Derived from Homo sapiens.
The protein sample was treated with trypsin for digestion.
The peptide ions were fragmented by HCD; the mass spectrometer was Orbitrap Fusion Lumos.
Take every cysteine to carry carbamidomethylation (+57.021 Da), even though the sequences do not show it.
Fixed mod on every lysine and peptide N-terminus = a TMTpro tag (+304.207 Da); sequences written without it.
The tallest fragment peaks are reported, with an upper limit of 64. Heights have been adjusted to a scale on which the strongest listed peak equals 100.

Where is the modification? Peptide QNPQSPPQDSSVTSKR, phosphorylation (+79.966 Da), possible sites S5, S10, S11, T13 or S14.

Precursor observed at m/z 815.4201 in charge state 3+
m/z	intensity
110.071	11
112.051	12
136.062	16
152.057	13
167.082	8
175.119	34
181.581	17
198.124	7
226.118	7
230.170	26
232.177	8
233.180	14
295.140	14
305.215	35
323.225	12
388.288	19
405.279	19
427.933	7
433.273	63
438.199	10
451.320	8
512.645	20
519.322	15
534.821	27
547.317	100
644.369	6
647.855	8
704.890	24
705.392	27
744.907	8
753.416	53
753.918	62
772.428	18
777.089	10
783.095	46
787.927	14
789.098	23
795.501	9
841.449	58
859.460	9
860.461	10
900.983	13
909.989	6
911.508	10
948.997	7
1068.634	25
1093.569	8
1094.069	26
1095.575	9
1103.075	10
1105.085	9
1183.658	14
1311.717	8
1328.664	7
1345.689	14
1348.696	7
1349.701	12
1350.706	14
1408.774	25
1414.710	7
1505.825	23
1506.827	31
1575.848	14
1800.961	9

y7^2+ at 534.821, y11^2+ at 753.416 and y10 at 1408.774: consistent with S5, not with S10. Putting the modification on S5 matches y7^2+ at 534.821, y11^2+ at 753.416 and y10 at 1408.774; putting it on S11 does not. The observation of y7^2+ at 534.821, y11^2+ at 753.416 and y10 at 1408.774 is consistent with S5 and inconsistent with T13. The modification is on S5: QNPQS[+79.9663]PPQDSSVTSKR.

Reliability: 99%
Peak annotations: 175.119 y1; 795.501 y4; 1068.634 y7; 534.821 y7^2+; 1183.658 y8; 1311.717 y9; 1408.774 y10; 704.890 y10^2+; 1505.825 y11; 753.416 y11^2+; 433.273 b1; 547.317 b2; 644.369 b3; 772.428 b4; 647.855 y9-17^2+; 744.907 y11-17^2+; 787.927 y12-98^2+; 841.449 b5-98; 405.279 a1; 519.322 a2; 198.124 PQ-28 internal; 226.118 PQ internal; 438.199 PPQD internal; 305.215 cleaved tag; 705.392 y10^2+ iso1; 753.918 y11^2+ iso1; 1506.827 y11 iso1